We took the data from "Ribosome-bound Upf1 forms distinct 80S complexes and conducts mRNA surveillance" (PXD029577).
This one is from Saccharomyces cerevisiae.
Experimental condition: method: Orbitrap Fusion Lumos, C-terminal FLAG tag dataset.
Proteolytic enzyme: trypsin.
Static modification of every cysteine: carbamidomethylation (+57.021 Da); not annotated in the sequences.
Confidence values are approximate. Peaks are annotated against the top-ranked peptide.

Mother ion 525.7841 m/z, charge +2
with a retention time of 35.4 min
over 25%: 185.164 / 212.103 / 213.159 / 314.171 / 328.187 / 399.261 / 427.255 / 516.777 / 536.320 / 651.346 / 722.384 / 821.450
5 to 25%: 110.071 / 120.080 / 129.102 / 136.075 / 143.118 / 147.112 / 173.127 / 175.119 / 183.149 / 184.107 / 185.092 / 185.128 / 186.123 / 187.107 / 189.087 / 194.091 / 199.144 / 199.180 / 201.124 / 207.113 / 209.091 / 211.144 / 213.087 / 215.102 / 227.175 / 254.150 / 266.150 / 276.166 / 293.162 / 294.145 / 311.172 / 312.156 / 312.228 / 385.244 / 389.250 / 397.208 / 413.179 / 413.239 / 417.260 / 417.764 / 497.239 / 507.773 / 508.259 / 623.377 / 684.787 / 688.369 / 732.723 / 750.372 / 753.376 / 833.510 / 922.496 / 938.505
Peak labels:
mz,ion
175.119,y1 +R
276.166,y2 +T
389.250,y3 +I
536.320,y4 +F
651.346,y5 +D
722.384,y6 +A
821.450,y7 +V
922.496,y8 +T
212.103,b2-18
213.087,b2-17
311.172,b3-18
312.156,b3-17
497.239,b5-18
516.777,prec-18(2+)
120.080,immonium F
Peptide call: QTVADFITR
ID confidence: almost certain
Modifications: none
Elemental formula: C46H75N13O15
Precursor error: +2.9 ppm
Intensity explained: 39%
Bond coverage: 8 of 8
Protein match: Inactive alanine aminotransferase (ALT2, P52892)
Order not shown by the fragments: none